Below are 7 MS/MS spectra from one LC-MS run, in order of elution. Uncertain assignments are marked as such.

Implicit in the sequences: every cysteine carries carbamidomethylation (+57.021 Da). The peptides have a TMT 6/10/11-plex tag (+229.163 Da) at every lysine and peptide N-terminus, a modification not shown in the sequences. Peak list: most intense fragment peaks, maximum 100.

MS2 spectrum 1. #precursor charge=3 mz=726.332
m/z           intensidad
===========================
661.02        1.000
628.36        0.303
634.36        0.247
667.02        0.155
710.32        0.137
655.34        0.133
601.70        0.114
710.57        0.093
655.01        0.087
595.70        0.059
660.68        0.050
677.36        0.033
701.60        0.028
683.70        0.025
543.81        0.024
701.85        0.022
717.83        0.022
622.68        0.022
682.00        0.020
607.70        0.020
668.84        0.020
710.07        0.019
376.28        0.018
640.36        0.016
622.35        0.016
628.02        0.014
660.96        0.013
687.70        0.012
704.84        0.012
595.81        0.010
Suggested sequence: S[+79.9663]KLS[+79.9663]RNYS[+79.9663]S[+79.9663]K (25%); alternatively S[+79.9663]KLS[+79.9663]RNY[+79.9663]SS[+79.9663]K (5%); alternatively S[+79.9663]KLS[+79.9663]RNY[+79.9663]S[+79.9663]SK (5%); alternatively other (65%)
Assignments (top candidate):
376.28,y1
595.81,b5(2+)

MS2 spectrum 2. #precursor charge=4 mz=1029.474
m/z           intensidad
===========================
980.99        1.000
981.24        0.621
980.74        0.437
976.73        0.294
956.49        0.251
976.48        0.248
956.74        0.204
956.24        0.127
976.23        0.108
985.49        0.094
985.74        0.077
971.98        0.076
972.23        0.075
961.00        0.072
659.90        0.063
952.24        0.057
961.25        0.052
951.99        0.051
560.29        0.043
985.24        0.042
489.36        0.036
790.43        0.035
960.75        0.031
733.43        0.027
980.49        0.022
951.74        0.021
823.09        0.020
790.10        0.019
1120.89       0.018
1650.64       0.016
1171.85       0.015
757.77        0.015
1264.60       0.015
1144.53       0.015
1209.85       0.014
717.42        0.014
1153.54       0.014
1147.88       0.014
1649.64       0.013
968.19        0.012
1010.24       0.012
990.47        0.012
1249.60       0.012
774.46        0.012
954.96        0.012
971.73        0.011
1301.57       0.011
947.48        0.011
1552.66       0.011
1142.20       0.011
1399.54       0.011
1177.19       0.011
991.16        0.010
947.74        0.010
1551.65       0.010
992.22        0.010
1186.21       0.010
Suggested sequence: SQDS[+79.9663]YENHTYDKS[+79.9663]NNS[+79.9663]IDLKDEDIK (65%); alternatively SQDSYENHT[+79.9663]YDKS[+79.9663]NNS[+79.9663]IDLKDEDIK (15%); alternatively other (20%)
Assignments (top candidate):
659.90,y7(2+)
560.29,b3
489.36,y2
733.43,y4
1650.64,b11 13C
717.42,y8(2+)
1649.64,b11
954.96,b12-H3PO4(2+)
1552.66,b11-H3PO4 13C
1551.65,b11-H3PO4

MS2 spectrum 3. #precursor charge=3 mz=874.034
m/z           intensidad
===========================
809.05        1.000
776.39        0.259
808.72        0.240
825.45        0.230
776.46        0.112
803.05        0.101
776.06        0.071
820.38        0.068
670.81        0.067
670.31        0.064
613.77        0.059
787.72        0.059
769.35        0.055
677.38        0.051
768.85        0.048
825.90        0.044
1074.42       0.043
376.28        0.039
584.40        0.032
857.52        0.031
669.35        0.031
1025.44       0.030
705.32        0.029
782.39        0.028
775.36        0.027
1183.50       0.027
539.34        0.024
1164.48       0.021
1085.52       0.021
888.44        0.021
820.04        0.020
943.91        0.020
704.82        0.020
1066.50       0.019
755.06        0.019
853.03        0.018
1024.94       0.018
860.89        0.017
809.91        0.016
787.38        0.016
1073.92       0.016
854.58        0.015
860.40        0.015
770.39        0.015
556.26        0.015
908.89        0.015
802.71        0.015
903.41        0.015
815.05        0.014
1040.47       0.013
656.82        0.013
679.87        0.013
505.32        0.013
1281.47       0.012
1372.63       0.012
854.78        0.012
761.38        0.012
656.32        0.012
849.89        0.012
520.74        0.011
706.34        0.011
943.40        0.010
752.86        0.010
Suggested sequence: SM[+15.9949]EYFHADIS[+79.9663]QIS[+79.9663]S[+79.9663]YK (85%); alternatively other (15%)
Matched intensity: 17%; Cleavages seen: 8 of 15; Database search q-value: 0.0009
Assignments:
670.81,b9(2+) 13C
670.31,b9(2+)
613.77,b8(2+)
769.35,b11-H3PO4(2+) 13C
768.85,b11-H3PO4(2+)
376.28,y1
705.32,b10-H3PO4(2+) 13C
775.36,y4-H3PO4
1183.50,y7-H3PO4
539.34,y2
888.44,y5-H3PO4
704.82,b10-H3PO4(2+)
1073.92,b15-H3PO4(2+)
556.26,b7(2+)
908.89,b13-H3PO4(2+)
903.41,b5
1040.47,b6
1281.47,y7
520.74,b6(2+)
706.34,y3

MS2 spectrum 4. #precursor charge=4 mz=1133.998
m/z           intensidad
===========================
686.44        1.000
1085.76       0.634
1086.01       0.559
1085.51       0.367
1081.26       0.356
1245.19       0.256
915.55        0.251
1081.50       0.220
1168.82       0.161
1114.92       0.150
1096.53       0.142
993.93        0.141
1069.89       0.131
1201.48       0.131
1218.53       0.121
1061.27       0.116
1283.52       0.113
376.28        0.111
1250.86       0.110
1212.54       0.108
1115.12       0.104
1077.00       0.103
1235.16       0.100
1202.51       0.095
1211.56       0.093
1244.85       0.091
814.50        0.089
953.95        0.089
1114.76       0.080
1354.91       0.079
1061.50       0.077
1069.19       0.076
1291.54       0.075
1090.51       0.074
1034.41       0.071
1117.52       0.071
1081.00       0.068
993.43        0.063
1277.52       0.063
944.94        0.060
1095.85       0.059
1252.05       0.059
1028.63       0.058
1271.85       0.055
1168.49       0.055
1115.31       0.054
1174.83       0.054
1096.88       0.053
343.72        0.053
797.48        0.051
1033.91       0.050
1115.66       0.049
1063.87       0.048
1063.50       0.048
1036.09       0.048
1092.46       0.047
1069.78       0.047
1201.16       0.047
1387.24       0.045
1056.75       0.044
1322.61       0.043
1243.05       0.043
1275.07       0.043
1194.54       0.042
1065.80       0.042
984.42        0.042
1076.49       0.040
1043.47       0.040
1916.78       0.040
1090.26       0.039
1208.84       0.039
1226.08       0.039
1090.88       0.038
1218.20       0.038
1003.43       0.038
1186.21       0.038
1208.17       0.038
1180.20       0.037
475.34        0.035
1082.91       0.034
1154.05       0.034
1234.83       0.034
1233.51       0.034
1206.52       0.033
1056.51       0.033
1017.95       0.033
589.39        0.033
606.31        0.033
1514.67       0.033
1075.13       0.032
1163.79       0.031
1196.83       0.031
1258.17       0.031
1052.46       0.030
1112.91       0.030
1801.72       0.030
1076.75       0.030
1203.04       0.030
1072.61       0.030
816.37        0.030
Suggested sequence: NFDETSET[+79.9663]HAES[+79.9663]ATRPFGVDGYSSES[+79.9663]FSITQPNVK (25%); alternatively NFDETSET[+79.9663]HAES[+79.9663]ATRPFGVDGYS[+79.9663]SESFSITQPNVK (25%); alternatively NFDETSET[+79.9663]HAES[+79.9663]ATRPFGVDGYSS[+79.9663]ESFSITQPNVK (20%); alternatively other (30%)
Assignments (top candidate):
686.44,y4
915.55,y6
376.28,y1
814.50,y5
1028.63,y7
343.72,y4(2+)
797.48,y5-NH3
1115.66,y8
984.42,b15-H3PO4(2+)
475.34,y2
1233.51,b19(2+)
589.39,y3
606.31,b3

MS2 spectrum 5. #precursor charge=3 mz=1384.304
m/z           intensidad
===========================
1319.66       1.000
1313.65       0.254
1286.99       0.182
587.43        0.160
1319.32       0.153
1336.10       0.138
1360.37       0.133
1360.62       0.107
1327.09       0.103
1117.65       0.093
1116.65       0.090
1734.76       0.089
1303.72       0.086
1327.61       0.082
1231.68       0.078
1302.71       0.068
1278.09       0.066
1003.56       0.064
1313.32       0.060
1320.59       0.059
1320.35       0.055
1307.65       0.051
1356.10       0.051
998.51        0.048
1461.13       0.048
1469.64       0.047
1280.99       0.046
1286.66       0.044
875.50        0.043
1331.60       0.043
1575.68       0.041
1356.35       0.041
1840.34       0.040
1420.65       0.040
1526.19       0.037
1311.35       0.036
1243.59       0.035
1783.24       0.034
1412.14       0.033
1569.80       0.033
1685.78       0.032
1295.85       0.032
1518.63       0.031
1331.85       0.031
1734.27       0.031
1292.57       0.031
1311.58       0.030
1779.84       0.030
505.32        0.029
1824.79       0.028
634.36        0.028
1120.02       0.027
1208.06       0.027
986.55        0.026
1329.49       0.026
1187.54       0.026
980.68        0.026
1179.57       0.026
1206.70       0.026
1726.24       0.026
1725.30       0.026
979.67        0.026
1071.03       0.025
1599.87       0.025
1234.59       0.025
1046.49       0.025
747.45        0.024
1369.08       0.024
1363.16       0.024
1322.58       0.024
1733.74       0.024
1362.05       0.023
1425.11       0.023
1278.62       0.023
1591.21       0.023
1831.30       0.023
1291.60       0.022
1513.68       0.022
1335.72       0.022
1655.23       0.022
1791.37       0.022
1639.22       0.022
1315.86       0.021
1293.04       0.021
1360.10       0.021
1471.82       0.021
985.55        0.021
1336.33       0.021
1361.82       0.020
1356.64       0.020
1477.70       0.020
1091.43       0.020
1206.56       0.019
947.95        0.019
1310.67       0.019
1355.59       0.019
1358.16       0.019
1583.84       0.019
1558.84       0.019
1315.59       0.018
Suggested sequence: KPLS[+79.9663]IEES[+79.9663]FENSEESEES[+79.9663]VADIQQLEEK (20%); alternatively KPLS[+79.9663]IEESFENS[+79.9663]EESEES[+79.9663]VADIQQLEEK (15%); alternatively KPLS[+79.9663]IEESFENSEES[+79.9663]EES[+79.9663]VADIQQLEEK (15%); alternatively KPLS[+79.9663]IEES[+79.9663]FENSEES[+79.9663]EESVADIQQLEEK (10%); alternatively other (40%)
Assignments (top candidate):
587.43,b1
1117.65,y7 13C
1116.65,y7
1303.72,y9 13C
1231.68,y8
1302.71,y9
1003.56,y6
875.50,y5
505.32,y2
634.36,y3
986.55,y6-NH3
980.68,b5-H3PO4 13C
1206.70,b6
979.67,b5-H3PO4
747.45,y4
1733.74,y27-H3PO4(2+)
1425.11,b19(2+)
985.55,y6-H2O

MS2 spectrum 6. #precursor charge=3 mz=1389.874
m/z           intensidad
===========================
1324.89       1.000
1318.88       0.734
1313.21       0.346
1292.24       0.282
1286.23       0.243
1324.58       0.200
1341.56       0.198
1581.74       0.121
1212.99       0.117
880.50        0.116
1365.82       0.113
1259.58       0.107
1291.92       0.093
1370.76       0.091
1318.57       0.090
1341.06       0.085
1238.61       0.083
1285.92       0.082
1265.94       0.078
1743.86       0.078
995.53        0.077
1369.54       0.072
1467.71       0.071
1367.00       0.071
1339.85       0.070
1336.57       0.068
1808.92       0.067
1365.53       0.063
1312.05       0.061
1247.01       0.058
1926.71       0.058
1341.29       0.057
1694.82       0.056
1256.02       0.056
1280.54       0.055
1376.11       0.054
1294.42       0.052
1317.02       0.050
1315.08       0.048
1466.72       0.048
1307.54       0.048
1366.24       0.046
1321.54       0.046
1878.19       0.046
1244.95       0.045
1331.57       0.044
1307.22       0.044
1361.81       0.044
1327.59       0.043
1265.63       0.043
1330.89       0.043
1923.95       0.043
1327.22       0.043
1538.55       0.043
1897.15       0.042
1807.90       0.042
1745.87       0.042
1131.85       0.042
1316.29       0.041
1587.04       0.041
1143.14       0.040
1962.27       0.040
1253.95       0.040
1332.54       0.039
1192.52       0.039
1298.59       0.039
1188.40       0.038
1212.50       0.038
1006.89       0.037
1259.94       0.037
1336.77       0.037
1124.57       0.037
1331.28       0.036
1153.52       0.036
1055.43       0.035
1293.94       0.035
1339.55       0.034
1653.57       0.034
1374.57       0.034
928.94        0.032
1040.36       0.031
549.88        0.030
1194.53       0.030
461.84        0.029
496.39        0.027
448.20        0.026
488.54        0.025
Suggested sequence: S[+79.9663]PSSNCS[+79.9663]HNS[+79.9663]QEYS[+79.9663]MDLIDDLNEDNYNLK (10%); alternatively S[+79.9663]PSS[+79.9663]NCS[+79.9663]HNSQEYS[+79.9663]MDLIDDLNEDNYNLK (10%); alternatively S[+79.9663]PS[+79.9663]SNCS[+79.9663]HNSQEYS[+79.9663]MDLIDDLNEDNYNLK (10%); alternatively S[+79.9663]PS[+79.9663]S[+79.9663]NCSHNSQEYS[+79.9663]MDLIDDLNEDNYNLK (5%); alternatively other (65%)
Assignments (top candidate):
1581.74,y11
880.50,y5
1238.61,y8
995.53,y6
1467.71,y10 13C
1808.92,y13 13C
1312.05,y19-H2O(2+)
1694.82,y12
1466.72,y10
1807.90,y13
1131.85,b16-H3PO4(2+)
1192.52,y17(2+)
1188.40,b17-H3PO4(2+)
1124.57,y7

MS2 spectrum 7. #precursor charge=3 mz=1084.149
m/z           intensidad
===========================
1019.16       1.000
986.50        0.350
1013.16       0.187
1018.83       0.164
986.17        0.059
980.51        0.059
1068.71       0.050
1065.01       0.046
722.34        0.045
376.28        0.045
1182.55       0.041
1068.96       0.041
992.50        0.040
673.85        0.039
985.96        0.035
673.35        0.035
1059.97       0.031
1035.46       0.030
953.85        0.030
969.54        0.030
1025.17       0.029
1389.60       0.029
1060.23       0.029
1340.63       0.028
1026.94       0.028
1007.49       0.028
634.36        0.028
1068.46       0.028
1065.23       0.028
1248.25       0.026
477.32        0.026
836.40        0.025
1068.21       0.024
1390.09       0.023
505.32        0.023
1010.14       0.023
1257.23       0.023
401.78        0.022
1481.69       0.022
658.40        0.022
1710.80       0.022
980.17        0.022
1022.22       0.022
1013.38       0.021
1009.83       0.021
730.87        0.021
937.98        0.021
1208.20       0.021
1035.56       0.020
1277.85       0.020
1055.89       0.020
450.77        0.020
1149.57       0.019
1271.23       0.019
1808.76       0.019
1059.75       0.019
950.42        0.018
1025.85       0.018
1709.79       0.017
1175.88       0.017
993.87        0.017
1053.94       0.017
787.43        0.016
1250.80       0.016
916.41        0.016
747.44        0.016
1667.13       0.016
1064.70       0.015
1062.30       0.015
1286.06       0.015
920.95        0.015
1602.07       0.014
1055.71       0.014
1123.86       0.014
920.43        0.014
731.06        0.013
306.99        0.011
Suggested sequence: DSLLES[+79.9663]IDMS[+79.9663]VLDS[+79.9663]NFDS[+79.9663]KK (45%); alternatively DSILES[+79.9663]IDMS[+79.9663]VLDS[+79.9663]NFDS[+79.9663]KK (45%)
Assignments (top candidate):
722.34,y7(2+)
376.28,y1
1182.55,b8
673.85,y7-H3PO4(2+) 13C
985.96,y12-H3PO4(2+)
673.35,y7-H3PO4(2+)
969.54,b7-H3PO4
836.40,y9(2+)
401.78,y3-H3PO4(2+)
1481.69,b11-H3PO4
658.40,b4
1710.80,b13-H3PO4 13C
730.87,y8-H3PO4(2+)
450.77,y3(2+)
1709.79,b13-H3PO4

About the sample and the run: Source organism: Plasmodium falciparum 3D7. Sample details: strain: 3D7 DiCre PP7-HA:loxP; material: schizonts (saponin-lysed parasite pellet); medium: RPMI 1640 with Albumax II in human erythrocytes; extract: SMOAC phosphopeptide enrichment, basic reversed-phase fractionation; tmt channels: vehicle (DMSO) vs rapamycin-induced PP7 disruption, 5 each; fraction: fraction 4. The sample was digested using trypsin. Peptides were fragmented with CID and the spectra were recorded on Orbitrap Eclipse.